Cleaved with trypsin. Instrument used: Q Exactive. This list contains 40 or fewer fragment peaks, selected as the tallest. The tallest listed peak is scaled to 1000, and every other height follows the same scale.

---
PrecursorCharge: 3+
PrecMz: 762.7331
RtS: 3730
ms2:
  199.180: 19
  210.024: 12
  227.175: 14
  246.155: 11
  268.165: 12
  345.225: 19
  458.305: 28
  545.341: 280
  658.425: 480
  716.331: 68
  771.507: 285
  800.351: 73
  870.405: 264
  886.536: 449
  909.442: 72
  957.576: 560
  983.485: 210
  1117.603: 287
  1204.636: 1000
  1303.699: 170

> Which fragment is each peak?
199.180 a2 | 227.175 b2 | 246.155 y2 | 268.165 internal PGI | 345.225 y3 | 458.305 y4 | 545.341 y5 | 658.425 y6 | 716.331 b6 | 771.507 y7 | 870.405 b8 | 886.536 y8 | 957.576 y9 | 983.485 b9 | 1117.603 y10 | 1204.636 y11 | 1303.699 y12

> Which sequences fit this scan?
{"IIEAEC[Carbamidomethyl]PGIVSC[Carbamidomethyl]ADIISLVAR": "almost certain"}

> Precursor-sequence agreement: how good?
The error is +0.7 ppm, given a calculated m/z of 762.7326.

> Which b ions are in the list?
b2, b6, b8 and b9.

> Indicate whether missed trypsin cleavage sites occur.
Missed sites: 0.